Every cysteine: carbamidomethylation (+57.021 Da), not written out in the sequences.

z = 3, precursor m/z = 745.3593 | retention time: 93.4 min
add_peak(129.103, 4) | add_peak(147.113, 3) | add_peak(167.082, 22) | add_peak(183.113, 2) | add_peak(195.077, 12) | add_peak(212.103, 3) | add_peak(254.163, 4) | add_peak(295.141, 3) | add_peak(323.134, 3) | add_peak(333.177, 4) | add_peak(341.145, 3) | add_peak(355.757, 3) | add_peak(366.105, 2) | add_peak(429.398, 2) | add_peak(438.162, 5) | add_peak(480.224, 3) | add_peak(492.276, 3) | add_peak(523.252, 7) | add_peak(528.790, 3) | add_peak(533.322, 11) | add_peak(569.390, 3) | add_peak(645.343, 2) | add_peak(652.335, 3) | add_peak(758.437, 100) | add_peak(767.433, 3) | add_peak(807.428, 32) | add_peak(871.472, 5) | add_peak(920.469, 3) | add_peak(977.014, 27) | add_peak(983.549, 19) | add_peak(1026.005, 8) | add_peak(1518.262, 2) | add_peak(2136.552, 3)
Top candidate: LS[+79.9663]PQDPRPLS[+79.9663]PGALQLAGEK, probability 90%
Monoisotopic mass: 2233.0545 Da
Share of listed intensity explained: 59%
Bonds covered: 5 of 19
Protein match: Histone-lysine N-methyltransferase, H3 lysine-79 specific (DOT1L, Q8TEK3)
Species: Homo sapiens
Neutral mass: 2233.056 Da
Annotation:
- y7, 758.437
- y15 2+, 807.428
- y10, 983.549
- b5-H3PO4, 523.252
- y3, 333.177
- y1-H2O, 129.103
- PR internal, 254.163
- y1, 147.113
- y17-NH3 2+, 920.469
- PQD internal, 341.145
- y10 2+, 492.276
- b2-H3PO4, 183.113

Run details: This one is from Homo sapiens. Experimental condition: strain: Nalm-6; material: leukaemia cells isolated from co-culture; health: acute lymphoblastic leukaemia; medium: RPMI 1640 with 10% FBS; extract: phosphopeptides (TiO2 enrichment). The protein sample was treated with trypsin for digestion. Recorded on Q Exactive.